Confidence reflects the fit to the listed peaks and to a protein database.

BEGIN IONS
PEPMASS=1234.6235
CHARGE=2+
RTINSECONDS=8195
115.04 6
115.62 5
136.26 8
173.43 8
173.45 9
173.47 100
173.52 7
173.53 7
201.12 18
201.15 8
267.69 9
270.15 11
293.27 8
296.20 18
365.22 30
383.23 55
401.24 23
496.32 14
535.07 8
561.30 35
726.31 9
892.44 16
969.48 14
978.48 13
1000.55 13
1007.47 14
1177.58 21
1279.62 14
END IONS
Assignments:
* 561.30 = y5
* 892.44 = y8
* 1007.47 = y9
* 1177.58 = y11
* 201.12 = b2
* 401.24 = b4
* 296.20 = b3-H2O
* 383.23 = b4-H2O
* 496.32 = b5-H2O
Candidate: LSISLPSYESLTGLDETTPTSTR
Estimated confidence: 0.90
Lower-ranked matches: -
Mods: none | Molecular formula: C106H174N26O41 | Mass error: -0.2 ppm | Share of listed intensity explained: 43% | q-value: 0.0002 | Source protein: Transmembrane protein 51 (TMEM51, Q9NW97) | Organism: Homo sapiens | Residues the ladder does not order: L1-S2, I3-S4, L5-T12, G13-L14, E16-T18, P19-R23

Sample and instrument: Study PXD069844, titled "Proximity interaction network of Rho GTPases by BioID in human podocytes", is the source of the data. Derived from Homo sapiens. Experimental condition: material: immortalized podocytes, streptavidin pulldown; treatment: BioID bait Rac1; genotype: wild type. Digestion of the proteins employed trypsin. Mass spectrometer used: Orbitrap Fusion.